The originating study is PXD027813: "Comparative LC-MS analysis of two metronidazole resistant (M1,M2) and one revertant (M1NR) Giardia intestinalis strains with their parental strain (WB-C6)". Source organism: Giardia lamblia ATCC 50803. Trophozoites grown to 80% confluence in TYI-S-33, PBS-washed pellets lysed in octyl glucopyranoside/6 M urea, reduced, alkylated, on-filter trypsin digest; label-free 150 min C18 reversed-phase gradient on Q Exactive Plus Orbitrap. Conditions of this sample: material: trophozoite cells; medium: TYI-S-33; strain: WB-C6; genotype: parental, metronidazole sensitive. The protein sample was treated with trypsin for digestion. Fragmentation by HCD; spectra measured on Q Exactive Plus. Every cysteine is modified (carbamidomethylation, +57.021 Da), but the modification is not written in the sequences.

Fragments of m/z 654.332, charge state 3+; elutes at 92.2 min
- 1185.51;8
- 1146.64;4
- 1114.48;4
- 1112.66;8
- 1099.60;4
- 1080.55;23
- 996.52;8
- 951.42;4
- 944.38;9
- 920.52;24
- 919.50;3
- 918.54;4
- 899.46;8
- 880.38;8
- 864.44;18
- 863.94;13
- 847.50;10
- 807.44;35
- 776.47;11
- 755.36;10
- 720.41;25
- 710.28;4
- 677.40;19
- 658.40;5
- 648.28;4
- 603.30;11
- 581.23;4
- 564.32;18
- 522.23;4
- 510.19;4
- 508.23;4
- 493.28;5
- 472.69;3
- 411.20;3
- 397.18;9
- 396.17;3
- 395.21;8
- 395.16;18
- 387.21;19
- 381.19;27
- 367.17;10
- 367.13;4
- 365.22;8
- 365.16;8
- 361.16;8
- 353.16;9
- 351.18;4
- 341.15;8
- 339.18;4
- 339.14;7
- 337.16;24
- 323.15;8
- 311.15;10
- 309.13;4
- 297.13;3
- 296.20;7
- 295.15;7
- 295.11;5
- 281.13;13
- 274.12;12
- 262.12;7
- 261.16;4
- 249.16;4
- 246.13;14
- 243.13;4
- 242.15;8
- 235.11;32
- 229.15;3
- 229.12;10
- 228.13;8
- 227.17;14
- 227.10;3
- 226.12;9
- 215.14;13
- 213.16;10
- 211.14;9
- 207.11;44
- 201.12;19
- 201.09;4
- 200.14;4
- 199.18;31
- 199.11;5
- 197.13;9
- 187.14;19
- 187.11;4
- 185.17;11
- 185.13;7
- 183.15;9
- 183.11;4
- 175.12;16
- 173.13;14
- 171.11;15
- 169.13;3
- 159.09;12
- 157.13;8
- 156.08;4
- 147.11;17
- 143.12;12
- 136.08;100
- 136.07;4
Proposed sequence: YAAEN[+0.9840]GHAEVAAVLAQFAK
P(correct): 90%
Modified residues: deamidation on N5 | Elemental formula: C88H133N23O28 | Bonds covered: 12 of 18 | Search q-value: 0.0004 | Protein: Ankyrin repeat protein 1 (GL50803_009030, A8BXV9) | Protein positions: 167-185 | Taxon: Giardia intestinalis | Precursor neutral mass: 1959.974 Da | Order not shown by the fragments: A3-A8, F17-A18
Assigned peaks: [(147.11, "y1"), (365.22, "y3"), (183.11, "y3^2"), (493.28, "y4"), (564.32, "y5"), (677.40, "y6"), (776.47, "y7"), (847.50, "y8"), (918.54, "y9"), (1146.64, "y11"), (863.94, "y17^2"), (899.46, "y18^2"), (235.11, "b2"), (944.38, "b9"), (472.69, "b9^2"), (522.23, "b10^2"), (1114.48, "b11"), (1185.51, "b12"), (200.14, "y2-H2O"), (201.12, "y2-NH3"), (207.11, "a2"), (242.15, "VAA internal"), (136.08, "imm Y"), (864.44, "y17^2 iso1")]